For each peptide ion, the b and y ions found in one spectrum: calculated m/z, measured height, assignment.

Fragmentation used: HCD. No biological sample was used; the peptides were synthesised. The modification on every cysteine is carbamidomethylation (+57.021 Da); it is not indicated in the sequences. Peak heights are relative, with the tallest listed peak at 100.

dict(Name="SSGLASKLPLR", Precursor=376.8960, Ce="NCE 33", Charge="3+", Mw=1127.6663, ions=[(175.071,16,"b2"),(175.119,41,"y1"),(193.132,7,"y3++"),(232.093,3,"b3"),(288.203,8,"y2"),(313.721,6,"y5++"),(345.177,1,"b4"),(357.237,9,"y6++"),(385.256,100,"y3"),(392.756,16,"y7++"),(416.214,2,"b5"),(449.298,3,"y8++"),(477.808,8,"y9++"),(498.340,53,"y4"),(521.324,7,"y10++"),(626.435,23,"y5"),(713.467,42,"y6"),(784.504,38,"y7"),(897.588,1,"y8")])

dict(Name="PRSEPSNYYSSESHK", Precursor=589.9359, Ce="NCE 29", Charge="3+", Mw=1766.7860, ions=[(147.113,13,"y1"),(284.172,5,"y2"),(337.659,5,"y6++"),(371.204,10,"y3"),(384.685,9,"b7++"),(419.190,16,"y7++"),(466.217,25,"b8++"),(470.236,32,"b4"),(500.246,5,"y4"),(500.722,10,"y8++"),(547.749,4,"b9++"),(587.278,20,"y5"),(591.265,4,"b10++"),(649.786,5,"y11++"),(654.321,19,"b6"),(674.310,100,"y6"),(768.363,78,"b7"),(811.348,4,"b14++"),(837.374,57,"y7"),(931.427,50,"b8"),(1000.437,12,"y8")])

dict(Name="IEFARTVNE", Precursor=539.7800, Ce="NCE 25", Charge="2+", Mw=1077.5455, ions=[(148.060,15,"y1"),(243.134,94,"b2"),(262.103,25,"y2"),(361.172,1,"y3"),(390.202,6,"b3"),(409.232,1,"b7++"),(418.717,7,"y7++"),(461.239,1,"b4"),(466.253,6,"b8++"),(483.238,2,"y8++"),(617.341,3,"b5"),(618.321,6,"y5"),(689.358,21,"y6"),(718.388,2,"b6"),(817.457,21,"b7"),(836.426,100,"y7"),(931.500,8,"b8"),(965.469,21,"y8")])

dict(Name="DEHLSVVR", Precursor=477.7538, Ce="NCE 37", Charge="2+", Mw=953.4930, ions=[(175.119,28,"y1"),(245.077,4,"b2"),(274.187,6,"y2"),(355.719,30,"y6++"),(373.256,8,"y3"),(382.136,35,"b3"),(420.240,2,"y7++"),(460.288,90,"y4"),(495.220,4,"b4"),(573.372,100,"y5"),(582.252,3,"b5"),(710.431,20,"y6")])

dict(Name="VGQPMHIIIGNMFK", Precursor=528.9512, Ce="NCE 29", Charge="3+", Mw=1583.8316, ions=[(147.113,16,"y1"),(157.097,19,"b2"),(285.156,19,"b3"),(294.181,14,"y2"),(325.658,2,"b6++"),(382.200,4,"b7++"),(425.222,6,"y3"),(438.742,1,"b8++"),(536.802,45,"y9++"),(539.265,4,"y4"),(596.286,34,"y5"),(602.323,7,"y10++"),(650.308,4,"b6"),(650.849,100,"y11++"),(709.370,40,"y6"),(743.389,52,"y13++"),(763.392,5,"b7"),(822.454,48,"y7"),(876.476,6,"b8"),(935.538,28,"y8"),(1072.597,17,"y9"),(1203.638,4,"y10"),(1300.690,9,"y11")])

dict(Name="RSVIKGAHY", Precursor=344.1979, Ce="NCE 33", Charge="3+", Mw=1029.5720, ions=[(182.081,13,"y1"),(244.140,32,"b2"),(288.150,1,"y5++"),(319.140,47,"y2"),(321.208,3,"b6++"),(343.209,100,"b3"),(356.727,4,"b7++"),(390.177,6,"y3"),(394.227,17,"y7++"),(425.256,11,"b8++"),(447.199,30,"y4"),(456.293,21,"b4"),(575.294,21,"y5"),(584.388,3,"b5"),(641.409,2,"b6"),(712.446,2,"b7")])